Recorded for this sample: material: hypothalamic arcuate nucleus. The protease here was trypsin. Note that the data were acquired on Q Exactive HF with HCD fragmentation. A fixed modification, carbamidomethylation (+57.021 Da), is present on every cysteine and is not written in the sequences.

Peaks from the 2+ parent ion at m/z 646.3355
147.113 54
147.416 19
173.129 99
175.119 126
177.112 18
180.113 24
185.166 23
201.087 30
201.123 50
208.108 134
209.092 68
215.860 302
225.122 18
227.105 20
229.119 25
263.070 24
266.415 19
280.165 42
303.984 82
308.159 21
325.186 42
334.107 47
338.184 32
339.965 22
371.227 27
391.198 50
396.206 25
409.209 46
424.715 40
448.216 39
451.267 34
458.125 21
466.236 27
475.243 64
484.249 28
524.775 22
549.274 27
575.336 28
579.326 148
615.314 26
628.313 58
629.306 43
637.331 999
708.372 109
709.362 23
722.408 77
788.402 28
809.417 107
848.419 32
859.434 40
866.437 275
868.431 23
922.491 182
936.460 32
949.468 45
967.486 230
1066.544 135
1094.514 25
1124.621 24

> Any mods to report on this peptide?
No, none.

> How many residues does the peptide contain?
Length: 12 residues.

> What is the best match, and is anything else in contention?
QPVTGTEGALYR - near certain, 99%

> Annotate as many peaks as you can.
y1+: 175.119
y2+: 338.184
y3+: 451.267
y5+: 579.326
y6+: 708.372
y7+: 809.417
y8+: 866.437
y9+: 967.486
y9++: 484.249
y10+: 1066.544
b3+: 325.186
y7-H2O++: 396.206
y8-H2O+: 848.419
y8-H2O++: 424.715
y9-H2O+: 949.468
y9-H2O++: 475.243
y10-H2O++: 524.775
b2-H2O+: 208.108
b2-NH3+: 209.092
b3-NH3+: 308.159
b4-NH3+: 409.209
b5-NH3+: 466.236
p-H2O++: 637.331
internal VT-CO: 173.129
internal VT: 201.123

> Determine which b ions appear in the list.
b3.